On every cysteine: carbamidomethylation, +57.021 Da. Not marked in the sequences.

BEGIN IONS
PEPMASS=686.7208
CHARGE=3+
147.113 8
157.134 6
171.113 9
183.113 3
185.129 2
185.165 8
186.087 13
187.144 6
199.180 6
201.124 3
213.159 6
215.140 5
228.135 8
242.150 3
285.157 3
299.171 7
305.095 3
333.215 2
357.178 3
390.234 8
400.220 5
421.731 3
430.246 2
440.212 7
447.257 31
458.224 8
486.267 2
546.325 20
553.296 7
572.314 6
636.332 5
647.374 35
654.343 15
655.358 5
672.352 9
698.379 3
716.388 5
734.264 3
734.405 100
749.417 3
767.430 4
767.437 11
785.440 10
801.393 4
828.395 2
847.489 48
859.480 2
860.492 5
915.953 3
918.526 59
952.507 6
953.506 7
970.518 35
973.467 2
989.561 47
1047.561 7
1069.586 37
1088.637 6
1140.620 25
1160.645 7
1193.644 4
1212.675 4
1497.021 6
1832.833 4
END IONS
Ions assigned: 147.113 y1, 157.134 internal AI-CO, 171.113 b2, 183.113 internal IS-H2O, 185.129 internal AI, 186.087 internal GQ, 187.144 internal TL-CO, 201.124 internal IS, 215.140 internal TL, 228.135 b3, 242.150 internal VAA, 285.157 internal GQV, 299.171 internal IGQ, 333.215 y3, 357.178 b4, 390.234 y4, 400.220 internal TIGQ, 440.212 b5-H2O, 447.257 y5, 458.224 b5, 546.325 y6, 553.296 b6-H2O, 647.374 y7, 654.343 b7-H2O, 672.352 b7, 716.388 y8-H2O, 734.405 y8, 767.430 b8-H2O, 785.440 b8, 847.489 y9, 918.526 y10, 952.507 b10-H2O, 953.506 b10-NH3, 970.518 b10, 989.561 y11, 1069.586 b11, 1088.637 y12, 1140.620 b12, 1193.644 b13-H2O
ID: LGGETLTIGQVAAISTVGGSVK (almost certain, 99%)
PTMs: none
Formula: C89H156N24O31
Error: +1.8 ppm
Explained intensity: 85%
Bond coverage: 17 of 21
Precursor neutral mass: 2057.141 Da
Residues the ladder does not order: L1-G2, L6-T7, G9-Q10, S20-V21

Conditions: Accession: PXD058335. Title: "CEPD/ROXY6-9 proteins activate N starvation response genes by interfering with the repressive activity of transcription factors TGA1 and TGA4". Sample from Arabidopsis thaliana. Conditions of this sample: strain: Col-0; material: root; treatment: biotin 150 µM, 1 h; extract: streptavidin pull-down of biotinylated proteins. The digestion used trypsin. The instrument used was Q Exactive HF. Where isotope peaks gave a fragment's charge, it was converted to its singly charged m/z.